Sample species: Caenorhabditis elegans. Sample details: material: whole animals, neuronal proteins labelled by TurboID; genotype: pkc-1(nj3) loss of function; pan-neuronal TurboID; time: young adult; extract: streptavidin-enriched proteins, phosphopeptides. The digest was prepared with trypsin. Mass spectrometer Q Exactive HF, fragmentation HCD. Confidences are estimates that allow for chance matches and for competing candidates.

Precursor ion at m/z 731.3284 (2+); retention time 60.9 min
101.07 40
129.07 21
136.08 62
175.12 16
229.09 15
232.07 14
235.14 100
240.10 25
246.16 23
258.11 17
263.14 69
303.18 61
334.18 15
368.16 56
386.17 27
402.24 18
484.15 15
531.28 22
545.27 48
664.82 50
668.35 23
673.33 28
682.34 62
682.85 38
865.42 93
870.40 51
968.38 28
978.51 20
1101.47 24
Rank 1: EQQLGS(+79.97)AHEVQR, very high, 99%
Elemental formula: C56H93N20O24P | Theoretical neutral mass: 1460.6409 Da | Error: +0.9 ppm | Explained intensity: 42% | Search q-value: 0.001 | Protein: Spectrin alpha chain (spc-1, Q21408) | Protein positions: 1190-1201 | Taxon: Caenorhabditis elegans | Stretches of unproven order: E1-Q2, L4-A7, H8-E9
Marked peaks:
101.07 immonium Q
175.12 y1
240.10 b2-H2O
258.11 b2
303.18 y2
368.16 b3-H2O
386.17 b3
402.24 y3
668.35 y5
682.34 prec-H3PO4++
865.42 y8-H3PO4
978.51 y9-H3PO4